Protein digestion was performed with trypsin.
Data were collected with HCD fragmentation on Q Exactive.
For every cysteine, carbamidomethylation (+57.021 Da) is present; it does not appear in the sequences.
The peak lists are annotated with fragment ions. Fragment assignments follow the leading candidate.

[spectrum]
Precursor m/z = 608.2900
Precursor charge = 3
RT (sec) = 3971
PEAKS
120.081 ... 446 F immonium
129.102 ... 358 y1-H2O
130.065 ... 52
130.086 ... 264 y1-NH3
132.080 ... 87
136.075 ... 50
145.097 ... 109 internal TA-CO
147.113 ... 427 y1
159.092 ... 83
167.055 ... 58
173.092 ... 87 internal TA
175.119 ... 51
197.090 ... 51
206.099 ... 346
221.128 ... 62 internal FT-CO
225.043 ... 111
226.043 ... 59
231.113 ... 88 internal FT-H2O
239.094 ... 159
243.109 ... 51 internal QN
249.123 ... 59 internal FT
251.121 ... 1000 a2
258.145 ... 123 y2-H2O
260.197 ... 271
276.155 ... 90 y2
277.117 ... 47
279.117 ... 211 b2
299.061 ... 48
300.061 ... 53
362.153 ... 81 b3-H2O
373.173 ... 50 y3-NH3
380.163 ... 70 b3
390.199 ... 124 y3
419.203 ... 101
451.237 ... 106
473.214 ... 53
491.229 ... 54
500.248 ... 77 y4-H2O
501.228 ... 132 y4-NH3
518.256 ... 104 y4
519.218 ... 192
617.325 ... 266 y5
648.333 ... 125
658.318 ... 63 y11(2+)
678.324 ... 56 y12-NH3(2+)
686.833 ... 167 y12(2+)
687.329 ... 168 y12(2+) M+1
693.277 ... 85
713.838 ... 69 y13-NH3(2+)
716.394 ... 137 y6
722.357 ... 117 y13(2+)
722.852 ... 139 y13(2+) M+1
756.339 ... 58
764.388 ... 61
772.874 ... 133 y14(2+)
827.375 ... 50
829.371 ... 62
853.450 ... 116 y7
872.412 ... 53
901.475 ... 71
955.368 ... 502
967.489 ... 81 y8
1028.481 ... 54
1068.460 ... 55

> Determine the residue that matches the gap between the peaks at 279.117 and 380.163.
A residue mass of 101.048, that of threonine (T), matches the observed gap of 101.046.

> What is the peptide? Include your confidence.
MFTAGSNFNHVVQNEK (99%)

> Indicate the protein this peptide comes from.
Protein-S-isoprenylcysteine O-methyltransferase (ICMT, O60725), residues 178 to 193.

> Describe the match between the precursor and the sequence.
The error is +0.7 ppm, given a calculated m/z of 608.2895.

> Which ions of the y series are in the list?
y1, y2, y3, y4, y5, y6, y7, y8, y11, y12, y13 and y14.

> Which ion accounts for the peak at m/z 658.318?
The peak at m/z 658.318 comes from y11(2+), that is, the last 11 residues (SNFNHVVQNEK), charge 2+.